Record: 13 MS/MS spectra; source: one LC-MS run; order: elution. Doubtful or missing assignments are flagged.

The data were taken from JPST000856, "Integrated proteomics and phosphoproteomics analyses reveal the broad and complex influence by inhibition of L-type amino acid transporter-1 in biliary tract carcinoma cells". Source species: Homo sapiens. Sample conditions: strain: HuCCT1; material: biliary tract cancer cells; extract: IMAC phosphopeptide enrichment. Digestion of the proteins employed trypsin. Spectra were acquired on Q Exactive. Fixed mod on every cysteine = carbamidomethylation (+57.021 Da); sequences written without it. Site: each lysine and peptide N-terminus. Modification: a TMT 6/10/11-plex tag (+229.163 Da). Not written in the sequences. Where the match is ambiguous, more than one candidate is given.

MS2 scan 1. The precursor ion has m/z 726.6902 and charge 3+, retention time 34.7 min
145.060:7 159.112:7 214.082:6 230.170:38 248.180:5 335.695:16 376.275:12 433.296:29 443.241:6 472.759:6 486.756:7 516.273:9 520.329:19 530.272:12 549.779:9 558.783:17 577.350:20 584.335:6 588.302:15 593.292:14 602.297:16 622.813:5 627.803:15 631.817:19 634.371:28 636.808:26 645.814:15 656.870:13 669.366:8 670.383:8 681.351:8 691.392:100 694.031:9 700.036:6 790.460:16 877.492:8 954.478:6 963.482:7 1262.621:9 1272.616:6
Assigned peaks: {"145.060": "int GS", "230.170": "intact tag", "335.695": "b4-H3PO4²⁺", "376.275": "y1", "433.296": "y2", "443.241": "b7-H3PO4²⁺", "486.756": "b8-H3PO4²⁺", "520.329": "y3", "530.272": "b9-H3PO4²⁺", "558.783": "b10-H3PO4²⁺", "577.350": "y4", "584.335": "b3-NH3", "602.297": "b11-H3PO4²⁺", "634.371": "y5", "645.814": "b12-H3PO4²⁺", "670.383": "b4-H3PO4", "691.392": "y6", "694.031": "parent-H3PO4³⁺", "790.460": "y7", "877.492": "y8"}
Peptide: RTNS(+79.97)TGGSSGSSVGGGSGK
Estimated confidence: fairly high, 95%

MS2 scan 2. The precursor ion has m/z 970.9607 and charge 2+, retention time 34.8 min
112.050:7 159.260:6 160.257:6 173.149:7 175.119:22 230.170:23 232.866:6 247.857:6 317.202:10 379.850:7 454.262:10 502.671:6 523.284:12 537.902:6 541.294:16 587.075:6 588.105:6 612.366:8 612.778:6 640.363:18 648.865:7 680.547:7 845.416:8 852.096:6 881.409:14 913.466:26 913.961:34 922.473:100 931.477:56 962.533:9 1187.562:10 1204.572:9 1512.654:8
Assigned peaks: {"175.119": "y1", "230.170": "intact tag", "317.202": "b1", "454.262": "b2", "523.284": "b3-H2O", "541.294": "b3", "612.366": "a4", "640.363": "b4", "881.409": "y8", "962.533": "b7-H3PO4"}
Peptide: SHSVPRS(+79.97)PSQGSYSR
Estimated confidence: fairly high, 85%

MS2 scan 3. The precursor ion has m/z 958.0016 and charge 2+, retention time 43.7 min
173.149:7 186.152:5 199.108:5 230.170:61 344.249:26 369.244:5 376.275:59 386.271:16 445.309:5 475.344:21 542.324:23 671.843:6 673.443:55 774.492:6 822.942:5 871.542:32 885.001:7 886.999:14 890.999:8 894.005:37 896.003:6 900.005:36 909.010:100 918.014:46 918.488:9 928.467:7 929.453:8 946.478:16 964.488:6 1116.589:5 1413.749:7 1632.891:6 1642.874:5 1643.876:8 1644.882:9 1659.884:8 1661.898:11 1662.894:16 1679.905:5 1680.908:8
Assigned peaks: {"199.108": "int PT", "230.170": "intact tag", "376.275": "y1", "386.271": "b1", "445.309": "a2", "475.344": "y2", "542.324": "b3-H3PO4", "671.843": "b11-H3PO4²⁺", "673.443": "y4", "774.492": "y5", "871.542": "y6", "909.010": "parent-H3PO4²⁺", "946.478": "b7-H3PO4"}
Peptide: RSS(+79.97)TSSEPTPTVK
Estimated confidence: very low, 35%
Other possibilities: RSSTSS(+79.97)EPTPTVK (very low, 20%); RS(+79.97)STSSEPTPTVK (very low, 15%); RSSTS(+79.97)SEPTPTVK (very low, 15%)

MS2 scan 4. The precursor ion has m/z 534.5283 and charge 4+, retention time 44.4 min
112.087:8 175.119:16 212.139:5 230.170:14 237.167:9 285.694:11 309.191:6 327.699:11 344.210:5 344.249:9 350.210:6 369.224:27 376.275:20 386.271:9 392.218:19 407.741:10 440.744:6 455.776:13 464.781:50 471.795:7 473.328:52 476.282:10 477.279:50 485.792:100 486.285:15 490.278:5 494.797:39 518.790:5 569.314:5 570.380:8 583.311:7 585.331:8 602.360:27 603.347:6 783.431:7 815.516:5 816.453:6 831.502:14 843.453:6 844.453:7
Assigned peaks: {"112.087": "immonium R-NH3", "230.170": "intact tag", "237.167": "y2²⁺", "285.694": "y3²⁺", "376.275": "y1", "392.218": "b6-H3PO4²⁺", "440.744": "b7-H3PO4²⁺", "473.328": "y2", "490.278": "b8-H3PO4²⁺", "518.790": "b9-H3PO4²⁺", "570.380": "y3", "583.311": "b10-H3PO4²⁺", "783.431": "b6-H3PO4"}
Peptide: SRSPGS(+79.97)PVGEGTGSPPK
Estimated confidence: medium, 75%
Other possibilities: SRS(+79.97)PGSPVGEGTGSPPK (very low, 20%)

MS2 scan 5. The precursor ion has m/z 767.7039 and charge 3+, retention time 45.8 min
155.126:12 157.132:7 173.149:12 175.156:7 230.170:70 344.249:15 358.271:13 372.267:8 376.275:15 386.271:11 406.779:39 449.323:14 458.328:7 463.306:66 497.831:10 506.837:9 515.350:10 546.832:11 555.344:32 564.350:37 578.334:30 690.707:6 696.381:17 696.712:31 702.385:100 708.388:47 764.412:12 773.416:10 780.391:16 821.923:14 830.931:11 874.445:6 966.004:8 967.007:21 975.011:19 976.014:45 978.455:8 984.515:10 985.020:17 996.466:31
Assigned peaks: {"230.170": "intact tag", "372.267": "b2²⁺", "376.275": "y1", "386.271": "b1", "406.779": "b3-H3PO4²⁺", "463.306": "y2", "506.837": "b5-H3PO4²⁺", "564.350": "b6-H3PO4²⁺", "578.334": "y3", "780.391": "y5", "978.455": "y7-H3PO4"}
Peptide: RKS(+79.97)LSDS(+79.97)ESDDSK
Estimated confidence: fairly high, 85%
Other possibilities: RKSLS(+79.97)DS(+79.97)ESDDSK (very low, 5%); RKS(+79.97)LSDSES(+79.97)DDSK (very low, 5%)

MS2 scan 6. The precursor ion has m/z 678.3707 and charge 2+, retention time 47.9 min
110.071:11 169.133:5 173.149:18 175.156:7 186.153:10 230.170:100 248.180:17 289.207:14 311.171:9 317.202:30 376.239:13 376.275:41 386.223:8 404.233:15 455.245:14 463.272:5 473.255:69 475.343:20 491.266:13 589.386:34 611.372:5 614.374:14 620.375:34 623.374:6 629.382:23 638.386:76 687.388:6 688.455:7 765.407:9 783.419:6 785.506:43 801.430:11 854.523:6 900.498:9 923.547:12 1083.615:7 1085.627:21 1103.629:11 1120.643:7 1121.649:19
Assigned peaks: {"230.170": "intact tag", "289.207": "a1", "311.171": "int PVN", "317.202": "b1", "376.239": "a2", "376.275": "y1", "386.223": "b2-H2O", "404.233": "b2", "473.255": "b3-H3PO4", "475.343": "y2", "589.386": "y3", "629.382": "parent-H3PO4²⁺", "688.455": "y4", "783.419": "b6-H3PO4", "785.506": "y5", "854.523": "y6-H3PO4"}
Peptide: SSS(+79.97)PVNVK
Estimated confidence: high, 98%

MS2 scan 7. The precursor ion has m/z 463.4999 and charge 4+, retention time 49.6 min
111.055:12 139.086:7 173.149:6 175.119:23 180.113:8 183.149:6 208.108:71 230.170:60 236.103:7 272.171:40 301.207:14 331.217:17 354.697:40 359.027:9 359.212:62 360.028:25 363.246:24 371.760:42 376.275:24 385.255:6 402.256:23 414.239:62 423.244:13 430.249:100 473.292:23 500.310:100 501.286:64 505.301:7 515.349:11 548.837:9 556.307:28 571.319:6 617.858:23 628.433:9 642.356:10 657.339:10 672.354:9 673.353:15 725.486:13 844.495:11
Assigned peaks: {"230.170": "intact tag", "331.217": "a1", "359.212": "b1", "363.246": "y4-NH3²⁺", "371.760": "y4²⁺", "376.275": "y1", "402.256": "a2", "430.249": "b2", "473.292": "a3", "500.310": "y7²⁺", "501.286": "b3", "515.349": "y2-NH3", "548.837": "y8²⁺", "628.433": "y3-NH3", "657.339": "b5-H3PO4", "725.486": "y4-NH3"}
Peptide: EAASS(+79.97)PAGEPLRK
Estimated confidence: fairly high, 85%
Other possibilities: EAAS(+79.97)SPAGEPLRK (very low, 15%)

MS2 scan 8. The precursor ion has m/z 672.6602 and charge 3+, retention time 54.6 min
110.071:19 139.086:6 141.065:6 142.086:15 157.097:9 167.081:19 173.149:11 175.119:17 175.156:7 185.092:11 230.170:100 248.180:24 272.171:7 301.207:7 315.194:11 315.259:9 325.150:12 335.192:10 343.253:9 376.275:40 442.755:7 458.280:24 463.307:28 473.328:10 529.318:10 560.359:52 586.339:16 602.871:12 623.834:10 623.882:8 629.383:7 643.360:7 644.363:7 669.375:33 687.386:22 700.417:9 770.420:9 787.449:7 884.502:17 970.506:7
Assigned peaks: {"157.097": "int PS-CO", "167.081": "int PS-H2O", "185.092": "int PS", "230.170": "intact tag", "272.171": "y3-NH3²⁺", "315.194": "y4-H3PO4²⁺", "315.259": "a1", "343.253": "b1", "376.275": "y1", "442.755": "y7-H3PO4²⁺", "458.280": "b2", "463.307": "y2", "529.318": "b3", "560.359": "y3", "586.339": "b4", "629.383": "y4-H3PO4", "669.375": "b5-H2O", "687.386": "b5", "700.417": "y5-H3PO4", "770.420": "b6-CH4SO", "787.449": "y6-H3PO4", "884.502": "y7-H3PO4", "970.506": "b8-CH4SO"}
Peptide: IDAGTM(+15.99)AEPSAS(+79.97)PSK
Estimated confidence: fairly high, 90%

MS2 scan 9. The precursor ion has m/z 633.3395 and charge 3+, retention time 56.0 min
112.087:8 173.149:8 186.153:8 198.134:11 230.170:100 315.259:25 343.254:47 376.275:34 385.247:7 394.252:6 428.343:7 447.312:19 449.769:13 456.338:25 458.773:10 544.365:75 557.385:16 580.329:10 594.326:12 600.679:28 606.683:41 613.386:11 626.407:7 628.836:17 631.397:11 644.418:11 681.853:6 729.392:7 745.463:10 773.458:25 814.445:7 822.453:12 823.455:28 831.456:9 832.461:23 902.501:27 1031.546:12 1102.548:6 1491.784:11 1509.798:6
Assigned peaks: {"112.087": "immonium R-NH3", "230.170": "intact tag", "315.259": "a1", "343.254": "b1", "376.275": "y1", "385.247": "y5-H3PO4²⁺", "428.343": "a2", "447.312": "y2", "449.769": "y6-H3PO4²⁺", "456.338": "b2", "544.365": "y3", "557.385": "b3", "594.326": "b8²⁺", "600.679": "parent-H3PO4³⁺", "613.386": "y4-H3PO4", "626.407": "b4-H2O", "628.836": "b9-H3PO4²⁺", "644.418": "b4", "729.392": "y11-H3PO4²⁺", "745.463": "a5", "773.458": "b5", "902.501": "b6", "1031.546": "b7"}
Peptide: LITSEEERS(+79.97)PAK
Estimated confidence: high, 99%

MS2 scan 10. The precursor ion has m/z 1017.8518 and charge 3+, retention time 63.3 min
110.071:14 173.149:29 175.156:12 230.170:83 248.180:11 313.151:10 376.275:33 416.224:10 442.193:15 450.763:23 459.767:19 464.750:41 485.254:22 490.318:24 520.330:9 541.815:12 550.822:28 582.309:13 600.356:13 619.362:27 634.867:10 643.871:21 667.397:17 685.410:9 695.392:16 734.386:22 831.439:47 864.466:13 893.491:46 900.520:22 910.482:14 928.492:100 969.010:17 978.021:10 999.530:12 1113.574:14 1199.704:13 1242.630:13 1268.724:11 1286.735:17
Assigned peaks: {"230.170": "intact tag", "313.151": "int PSQ", "376.275": "y1", "416.224": "y5²⁺", "442.193": "int PSQE", "450.763": "b4-H3PO4²⁺", "464.750": "y6²⁺", "490.318": "y2", "550.822": "b6-H3PO4²⁺", "600.356": "b7-H3PO4²⁺", "619.362": "y3", "643.871": "b8-H3PO4²⁺", "734.386": "y4", "831.439": "y5", "864.466": "b12-H3PO4²⁺", "900.520": "b4-H3PO4", "910.482": "y6-H2O", "928.492": "y6", "978.021": "b14-H3PO4²⁺", "999.530": "y7", "1113.574": "y8", "1199.704": "b7-H3PO4", "1286.735": "b8-H3PO4"}
Peptide: S(+79.97)KEDVTVSPSQEINAPPDENK
Estimated confidence: fairly high, 95%

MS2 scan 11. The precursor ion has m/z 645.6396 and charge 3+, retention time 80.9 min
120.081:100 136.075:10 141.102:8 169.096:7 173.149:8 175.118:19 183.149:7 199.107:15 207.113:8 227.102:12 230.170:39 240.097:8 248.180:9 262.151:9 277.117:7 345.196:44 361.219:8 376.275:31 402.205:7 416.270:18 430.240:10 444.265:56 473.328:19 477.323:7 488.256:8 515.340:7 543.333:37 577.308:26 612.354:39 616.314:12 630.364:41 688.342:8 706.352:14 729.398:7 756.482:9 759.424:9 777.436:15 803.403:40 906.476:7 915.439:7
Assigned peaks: {"120.081": "immonium F", "175.118": "y1", "199.107": "int PE-CO", "227.102": "int PE", "230.170": "intact tag", "262.151": "y2", "277.117": "int FE", "345.196": "b1", "361.219": "y3", "402.205": "y7-H3PO4²⁺", "416.270": "a2", "430.240": "y4-H3PO4", "444.265": "b2", "515.340": "a3", "543.333": "b3", "577.308": "y5-H3PO4", "612.354": "b4-H2O", "630.364": "b4", "706.352": "y6-H3PO4", "759.424": "b5-H2O", "777.436": "b5", "803.403": "y7-H3PO4", "906.476": "b6"}
Peptide: DVVSFEQPEFS(+79.97)VSR
Estimated confidence: high, 98%

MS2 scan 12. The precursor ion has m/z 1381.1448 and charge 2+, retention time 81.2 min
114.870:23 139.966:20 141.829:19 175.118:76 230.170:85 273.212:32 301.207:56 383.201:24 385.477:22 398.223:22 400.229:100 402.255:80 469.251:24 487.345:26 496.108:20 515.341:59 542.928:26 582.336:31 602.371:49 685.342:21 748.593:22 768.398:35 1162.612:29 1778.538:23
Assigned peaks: {"175.118": "y1", "230.170": "intact tag", "273.212": "a1", "301.207": "b1", "383.201": "y3-NH3", "400.229": "y3", "402.255": "b2", "469.251": "y4-H3PO4", "487.345": "a3", "515.341": "b3", "582.336": "y5-H3PO4", "602.371": "b4", "768.398": "y7-H3PO4", "1162.612": "b10"}
Peptide: ATLSSTSGLDLMSESGEGEIS(+79.97)PQR
Estimated confidence: fairly high, 90%

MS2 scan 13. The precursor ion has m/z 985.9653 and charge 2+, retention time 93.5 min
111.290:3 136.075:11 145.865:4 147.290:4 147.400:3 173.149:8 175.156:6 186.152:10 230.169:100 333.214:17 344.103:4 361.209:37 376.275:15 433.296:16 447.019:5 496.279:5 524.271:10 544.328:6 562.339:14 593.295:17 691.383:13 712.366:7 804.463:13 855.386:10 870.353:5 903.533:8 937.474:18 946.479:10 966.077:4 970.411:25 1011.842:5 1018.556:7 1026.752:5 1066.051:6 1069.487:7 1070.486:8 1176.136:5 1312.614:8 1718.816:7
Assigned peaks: {"136.075": "immonium Y", "230.169": "intact tag", "333.214": "a1", "361.209": "b1", "376.275": "y1", "433.296": "y2", "496.279": "a2", "524.271": "b2", "544.328": "y3-H2O", "562.339": "y3", "593.295": "b3-H3PO4", "691.383": "y4", "804.463": "y5", "855.386": "b5-H3PO4", "903.533": "y6", "970.411": "b6-H3PO4", "1018.556": "y7", "1069.487": "b7-H3PO4", "1070.486": "b7-H3PO4 M+1"}
Peptide: MYS(+79.97)FDDVLEEGK
Estimated confidence: high, 99%